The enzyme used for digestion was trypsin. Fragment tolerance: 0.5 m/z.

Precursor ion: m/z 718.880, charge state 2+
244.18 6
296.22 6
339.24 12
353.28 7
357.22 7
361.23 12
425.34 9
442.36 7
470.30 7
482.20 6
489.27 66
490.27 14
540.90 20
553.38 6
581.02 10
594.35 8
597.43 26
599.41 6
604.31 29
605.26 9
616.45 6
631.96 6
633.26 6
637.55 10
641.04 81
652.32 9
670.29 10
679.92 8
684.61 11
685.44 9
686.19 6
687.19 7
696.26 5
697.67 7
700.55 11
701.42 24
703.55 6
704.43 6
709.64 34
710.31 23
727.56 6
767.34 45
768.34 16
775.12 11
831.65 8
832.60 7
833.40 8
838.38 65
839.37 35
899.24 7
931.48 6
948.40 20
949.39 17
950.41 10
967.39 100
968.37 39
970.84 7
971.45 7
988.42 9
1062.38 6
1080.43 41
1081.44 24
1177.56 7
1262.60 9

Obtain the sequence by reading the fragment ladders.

A neutral mass of 1435.745 Da follows from the precursor at m/z 718.880 with charge 2+.

For the y series, read from the C-terminus and start from water plus a proton (19.018):
y2 361.23: +342.21 = maybe R + W; order not shown
y3 489.27: +128.04 = K/Q
y4 604.31: +115.04 = D
y5 767.34: +163.03 = Y
y6 838.38: +71.04 = A
y7 967.39: +129.01 = E
y8 1080.43: +113.04 = L/I
Final y -> MH+: 356.32 = a gap, not read here

b series read N-terminus first; origin at a proton (1.007):
b 244.18: +243.17 = maybe D + K/Q, or E + N, or G + W, or R + S; order not shown
b 357.22: +113.04 = L/I
b 470.30: +113.08 = L/I
b 599.41: +129.11 = E
b 670.29: +70.88 = A
b 833.40: +163.11 = Y
b 948.40: +115.00 = D
b 1262.60: +314.20 = maybe K/Q + W; order not shown
Spacing between the final b ion and MH+ minus water: 156.14 = R

Across the two ladders, b 1262.60 to the complement of y 361.23: 186.07 = W

What the steps support is <gap 243.17>LLEAYD(K/Q)WR; they leave the rest open. L stands for leucine or isoleucine, which have the same mass.

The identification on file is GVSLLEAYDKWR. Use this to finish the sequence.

Gap 243.17 -> GVS (243.122)
Calculated mass 1435.746 Da; observed 1435.745 Da.

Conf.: high, 99%
Fragment assignments:
244.18,b3
339.24,b4-H2O
357.22,b4
361.23,y2
442.36,a5
470.30,b5
489.27,y3
490.27,y3 isotope
540.90,y8 2+
597.43,y9 2+
599.41,b6
604.31,y4
605.26,y4 isotope
641.04,y10 2+
652.32,b7-H2O
670.29,b7
709.64,precursor-H2O 2+
767.34,y5
768.34,y5 isotope
833.40,b8
838.38,y6
839.37,y6 isotope
948.40,b9
967.39,y7
968.37,y7 isotope
1080.43,y8
1081.44,y8 isotope
1262.60,b11